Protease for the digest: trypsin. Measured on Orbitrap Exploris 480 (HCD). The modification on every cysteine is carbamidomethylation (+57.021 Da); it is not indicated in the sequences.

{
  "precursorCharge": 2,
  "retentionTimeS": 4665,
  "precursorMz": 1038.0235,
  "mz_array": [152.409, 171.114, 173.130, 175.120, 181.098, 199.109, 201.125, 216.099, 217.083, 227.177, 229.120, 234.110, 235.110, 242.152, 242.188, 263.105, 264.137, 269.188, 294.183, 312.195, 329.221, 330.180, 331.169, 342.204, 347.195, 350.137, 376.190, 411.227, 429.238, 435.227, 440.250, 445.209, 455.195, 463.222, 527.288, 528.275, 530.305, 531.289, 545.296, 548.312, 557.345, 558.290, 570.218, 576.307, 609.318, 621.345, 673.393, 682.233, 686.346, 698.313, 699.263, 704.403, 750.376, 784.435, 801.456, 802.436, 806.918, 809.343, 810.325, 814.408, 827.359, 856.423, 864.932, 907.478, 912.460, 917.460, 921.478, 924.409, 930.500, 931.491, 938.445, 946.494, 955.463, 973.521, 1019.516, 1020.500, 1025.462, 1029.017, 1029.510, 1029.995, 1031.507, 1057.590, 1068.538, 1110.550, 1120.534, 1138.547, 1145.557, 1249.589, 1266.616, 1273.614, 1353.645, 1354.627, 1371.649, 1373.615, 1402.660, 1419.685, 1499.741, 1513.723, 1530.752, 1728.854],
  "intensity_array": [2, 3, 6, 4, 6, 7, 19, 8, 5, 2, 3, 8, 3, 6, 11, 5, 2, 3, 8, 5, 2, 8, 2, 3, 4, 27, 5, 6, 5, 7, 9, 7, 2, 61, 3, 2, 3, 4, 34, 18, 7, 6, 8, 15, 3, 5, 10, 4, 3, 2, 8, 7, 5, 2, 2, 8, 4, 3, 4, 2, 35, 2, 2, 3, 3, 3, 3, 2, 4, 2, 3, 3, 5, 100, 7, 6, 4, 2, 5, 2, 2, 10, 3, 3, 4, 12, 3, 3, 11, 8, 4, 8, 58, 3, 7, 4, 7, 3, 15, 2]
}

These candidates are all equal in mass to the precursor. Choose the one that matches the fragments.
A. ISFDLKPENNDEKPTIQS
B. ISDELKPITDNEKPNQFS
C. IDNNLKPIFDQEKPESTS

Choice A, ISFDLKPENNDEKPTIQS. The b and y ions that match come to 25 for A, 1 for B and 1 for C.

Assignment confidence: confident, 99%
Fragment assignments: 171.114 = internal PT-CO; 173.130 = a2; 181.098 = internal PT-H2O; 199.109 = internal PT; 201.125 = b2; 216.099 = y2-H2O; 217.083 = y2-NH3; 229.120 = internal DL; 234.110 = y2; 235.110 = internal SF; 242.152 = internal IQ; 242.188 = internal LK; 263.105 = internal FD; 294.183 = internal PTI-H2O; 312.195 = internal PTI; 330.180 = b3-H2O; 347.195 = y3; 350.137 = internal SFD; 376.190 = internal FDL; 435.227 = a4; 445.209 = b4-H2O; 455.195 = internal PENN; 463.222 = b4; 527.288 = y5-H2O; 528.275 = y5-NH3; 545.296 = y5; 548.312 = a5; 558.290 = b5-H2O; 570.218 = internal PENND; 576.307 = b5; 673.393 = y6; 699.263 = internal PENNDE; 704.403 = b6; 750.376 = y13++; 784.435 = b7-NH3; 801.456 = b7; 802.436 = y7; 806.918 = y14++; 814.408 = b14++; 856.423 = b15-NH3++; 864.932 = b15++; 917.460 = y8; 921.478 = b16++; 930.500 = b8; 1029.017 = precursor-H2O++; 1029.510 = precursor-NH3++; 1031.507 = y9; 1145.557 = y10; 1273.614 = b11; 1353.645 = y12-H2O; 1354.627 = y12-NH3; 1371.649 = y12; 1402.660 = b12; 1499.741 = y13; 1513.723 = b13-NH3; 1530.752 = b13; 1728.854 = b15